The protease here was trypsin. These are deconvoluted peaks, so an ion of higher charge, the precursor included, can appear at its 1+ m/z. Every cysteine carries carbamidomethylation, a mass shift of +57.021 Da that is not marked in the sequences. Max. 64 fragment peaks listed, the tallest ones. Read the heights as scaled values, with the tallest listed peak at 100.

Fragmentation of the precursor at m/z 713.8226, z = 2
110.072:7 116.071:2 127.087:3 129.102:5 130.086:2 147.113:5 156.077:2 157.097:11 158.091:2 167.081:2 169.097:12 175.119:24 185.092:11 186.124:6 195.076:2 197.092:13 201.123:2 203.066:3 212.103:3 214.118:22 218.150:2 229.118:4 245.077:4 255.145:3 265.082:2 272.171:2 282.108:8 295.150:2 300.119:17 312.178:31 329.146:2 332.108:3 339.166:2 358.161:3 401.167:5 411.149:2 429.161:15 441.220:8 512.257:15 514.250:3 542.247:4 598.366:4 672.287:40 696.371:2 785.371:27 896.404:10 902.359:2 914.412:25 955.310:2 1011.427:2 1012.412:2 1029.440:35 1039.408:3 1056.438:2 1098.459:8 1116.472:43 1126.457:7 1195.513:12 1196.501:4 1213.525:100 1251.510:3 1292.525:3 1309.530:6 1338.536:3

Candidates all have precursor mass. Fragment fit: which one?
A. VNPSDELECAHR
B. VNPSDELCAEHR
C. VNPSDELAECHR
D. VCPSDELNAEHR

The answer is VNPSDELCAEHR, option B. A count of matched b and y ions gives 9 for A, 11 for B, 9 for C and 4 for D.

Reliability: 0.99
Interpreted peaks:
immonium H	110.072
int(PS-CO)	157.097
y(1)-NH3+	158.091
int(PS-H2O)	167.081
y(1)+	175.119
int(PS)	185.092
a(2)+	186.124
b(2)-NH3+	197.092
int(SD)	203.066
int(NP)	212.103
b(2)+	214.118
int(DE)	245.077
int(PSD-H2O)	282.108
y(2)-NH3+	295.150
int(PSD)	300.119
y(2)+	312.178
int(SDE)	332.108
int(DEL)	358.161
int(PSDE)	429.161
y(3)+	441.220
y(4)+	512.257
int(PSDEL)	542.247
y(5)+	672.287
y(6)+	785.371
y(7)-H2O+	896.404
y(7)+	914.412
y(8)-H2O+	1011.427
y(8)-NH3+	1012.412
y(8)+	1029.440
y(9)+	1116.472
y(10)-H2O+	1195.513
y(10)-NH3+	1196.501
y(10)+	1213.525